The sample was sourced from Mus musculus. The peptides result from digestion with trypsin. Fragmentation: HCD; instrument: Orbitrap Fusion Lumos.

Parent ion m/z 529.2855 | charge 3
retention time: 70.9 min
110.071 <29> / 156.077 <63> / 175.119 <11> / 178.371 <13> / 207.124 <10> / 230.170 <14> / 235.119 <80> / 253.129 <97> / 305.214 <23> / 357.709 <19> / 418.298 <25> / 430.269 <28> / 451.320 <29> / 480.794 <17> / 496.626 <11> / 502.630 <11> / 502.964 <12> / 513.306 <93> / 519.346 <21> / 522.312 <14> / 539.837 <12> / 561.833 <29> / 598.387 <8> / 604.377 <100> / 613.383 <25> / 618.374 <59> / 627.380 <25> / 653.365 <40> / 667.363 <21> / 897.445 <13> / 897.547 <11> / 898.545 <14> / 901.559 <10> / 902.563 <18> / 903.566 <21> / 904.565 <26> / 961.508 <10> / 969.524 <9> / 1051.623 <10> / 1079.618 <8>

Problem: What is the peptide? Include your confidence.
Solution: [+304.2071]-LTPSRPS[+79.9663]PLPH [0.98]

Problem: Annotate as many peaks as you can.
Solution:
y(2): 253.129
b(7)-H3PO4++: 513.306
y(2)-H2O: 235.119
y(1): 156.077
b(9)-H3PO4++: 618.374
imm H: 110.071
b(8)-H3PO4++: 561.833
b(5)++: 430.269
b(1): 418.298
tag ion: 305.214
b(9)++: 667.363
b(2): 519.346
precursor-H3PO4+++: 496.626
y(9)-H3PO4: 969.524
b(3)-H2O: 598.387

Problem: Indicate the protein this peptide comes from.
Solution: KH domain-containing, RNA-binding, signal transduction-associated protein 1 (Khdrbs1, Q60749), residues 32 to 42.